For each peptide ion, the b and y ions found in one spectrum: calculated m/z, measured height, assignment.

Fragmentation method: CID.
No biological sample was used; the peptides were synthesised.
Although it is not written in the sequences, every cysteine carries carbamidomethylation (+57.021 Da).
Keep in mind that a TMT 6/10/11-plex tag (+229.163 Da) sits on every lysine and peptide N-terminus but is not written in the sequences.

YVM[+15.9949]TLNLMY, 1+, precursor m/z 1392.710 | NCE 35
393.234;20 b1
492.302;40 b2
540.249;40 y4
639.337;30 b3
740.385;50 b4
853.469;110 b5
967.512;160 b6
1080.596;350 b7
1211.637;1000 b8

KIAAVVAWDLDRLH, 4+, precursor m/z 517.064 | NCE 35
156.077;60 y1
213.135;30 y3 2+
269.161;10 y2
294.218;10 b1 2+
327.190;100 y5 2+
350.760;10 b2 2+
375.533;10 y9 3+
384.704;50 y6 2+
386.278;50 b3 2+
408.556;20 y10 3+
421.797;200 b4 2+
425.262;40 y3
432.235;30 y11 3+
455.914;10 y12 3+
471.331;600 b5 2+
477.743;150 y7 2+
493.609;10 y13 3+
520.865;80 b6 2+
540.289;180 y4
556.384;860 b7 2+
562.796;10 y9 2+
599.698;250 b12 3+
612.330;20 y10 2+
637.392;1000 b13 3+
647.849;20 y11 2+
649.423;40 b8 2+
653.373;150 y5
683.367;20 y12 2+
706.937;380 b9 2+
768.400;200 y6
771.549;10 b3
820.992;100 b11 2+
842.586;10 b4
899.043;20 b12 2+
954.479;60 y7
955.585;30 b13 2+
1025.516;10 y8

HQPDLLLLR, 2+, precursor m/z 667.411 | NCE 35
288.203;20 y2
354.187;110 b4 2+
367.229;270 b1
401.287;30 y3
410.729;210 b5 2+
467.271;300 b6 2+
495.288;410 b2
514.371;30 y4
523.813;50 b7 2+
580.355;20 b8 2+
592.340;10 b3
627.455;1000 y5
707.367;690 b4
742.482;40 y6
820.451;70 b5
839.535;610 y7
933.536;110 b6
967.594;290 y8
1046.620;100 b7
1159.704;120 b8

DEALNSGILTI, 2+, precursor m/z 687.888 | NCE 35
233.150;200 y2
346.234;200 y3
545.277;50 b3
603.371;100 y6
658.361;250 b4
717.414;100 y7
772.404;200 b5
859.436;100 b6
916.457;250 b7
1029.541;1000 b8
1030.578;550 y10
1142.625;550 b9

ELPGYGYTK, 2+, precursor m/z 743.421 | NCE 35
359.213;490 b1
376.276;90 y1
472.297;460 b2
477.323;90 y2
507.777;40 y7 2+
564.319;60 y8 2+
569.350;30 b3
626.371;40 b4
640.387;60 y3
697.408;190 y4
789.434;80 b5
846.456;30 b6
860.472;60 y5
917.493;70 y6
1009.519;40 b7
1014.546;1000 y7
1110.567;40 b8
1127.630;170 y8